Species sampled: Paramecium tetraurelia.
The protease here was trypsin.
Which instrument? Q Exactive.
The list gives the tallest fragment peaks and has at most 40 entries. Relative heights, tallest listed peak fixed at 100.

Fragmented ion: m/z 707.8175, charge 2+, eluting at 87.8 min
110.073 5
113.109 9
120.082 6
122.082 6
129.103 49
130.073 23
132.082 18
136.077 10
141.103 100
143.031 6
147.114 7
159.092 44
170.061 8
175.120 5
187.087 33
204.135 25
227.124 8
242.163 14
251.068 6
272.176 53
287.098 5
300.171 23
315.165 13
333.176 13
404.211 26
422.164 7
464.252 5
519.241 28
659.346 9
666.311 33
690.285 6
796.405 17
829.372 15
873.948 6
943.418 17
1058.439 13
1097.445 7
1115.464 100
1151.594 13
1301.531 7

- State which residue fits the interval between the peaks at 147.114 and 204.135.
  Delta = 57.021; match: glycine (G) (residue mass 57.021).

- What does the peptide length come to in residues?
  12 residues long.

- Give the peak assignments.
  147.114 y1 +K; 204.135 y2 +G; 333.176 y3 +E; 404.211 y4 +A; 519.241 y5 +D; 666.311 y6 +F; 829.372 y7 +Y; 943.418 y8 +N; 1058.439 y9 +D; 1115.464 y10 +G; 1301.531 y11 +W; 300.171 b2 +LW; 129.103 y1-H2O; 315.165 y3-H2O; 1097.445 y10-H2O; 272.176 a2; 287.098 internal GDN; 120.082 imm(F); 136.077 imm(Y); 159.092 imm(W)

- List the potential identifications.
  LWGDNYFDAEGK
How sure: 0.99

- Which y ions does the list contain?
  y1, y2, y3, y4, y5, y6, y7, y8, y9, y10 and y11.

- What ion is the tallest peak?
  The peak at m/z 1115.464 is y10: the last 10 residues (GDNYFDAEGK), charge 1+.

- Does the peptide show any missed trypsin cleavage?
  Missed sites: 0.

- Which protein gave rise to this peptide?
  threonine--tRNA ligase (GSPATT00019295001, A0DRB1), residues 1287 to 1298; the same sequence is also encoded elsewhere (other genes: 4).